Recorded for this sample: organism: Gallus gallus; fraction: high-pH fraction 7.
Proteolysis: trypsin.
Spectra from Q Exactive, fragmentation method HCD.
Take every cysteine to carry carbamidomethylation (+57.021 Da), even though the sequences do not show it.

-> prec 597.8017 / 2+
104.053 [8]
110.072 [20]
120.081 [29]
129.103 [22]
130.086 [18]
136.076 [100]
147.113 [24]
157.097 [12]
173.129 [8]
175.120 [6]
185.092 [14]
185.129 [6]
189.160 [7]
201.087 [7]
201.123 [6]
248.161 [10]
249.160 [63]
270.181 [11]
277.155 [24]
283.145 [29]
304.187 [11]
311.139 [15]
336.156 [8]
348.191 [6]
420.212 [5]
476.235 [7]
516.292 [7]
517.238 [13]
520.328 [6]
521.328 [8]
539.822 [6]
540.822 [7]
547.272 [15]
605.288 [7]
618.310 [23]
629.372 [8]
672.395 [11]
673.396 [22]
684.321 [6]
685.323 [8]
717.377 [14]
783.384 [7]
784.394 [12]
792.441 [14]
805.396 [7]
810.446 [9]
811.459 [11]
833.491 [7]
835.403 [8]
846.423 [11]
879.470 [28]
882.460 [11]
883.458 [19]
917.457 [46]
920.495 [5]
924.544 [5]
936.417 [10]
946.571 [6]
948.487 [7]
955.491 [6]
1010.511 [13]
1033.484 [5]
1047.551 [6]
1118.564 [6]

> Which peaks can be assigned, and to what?
104.05 imm. M, 136.08 imm. Y, 157.10 a2+, 175.12 y1+, 185.09 b2+, 516.29 y4+, 629.37 y5+, 792.44 y6+, 879.47 y7+, 1010.51 y8+

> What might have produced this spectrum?
SPMSYINQVR (0.99)

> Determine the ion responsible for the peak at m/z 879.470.
mz=879.470; ion=y7+; description=the last 7 residues (SYINQVR), charge 1+

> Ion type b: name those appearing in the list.
b2.

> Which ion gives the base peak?
The annotation at m/z 136.076 is imm. Y, which stands for the immonium ion of tyrosine.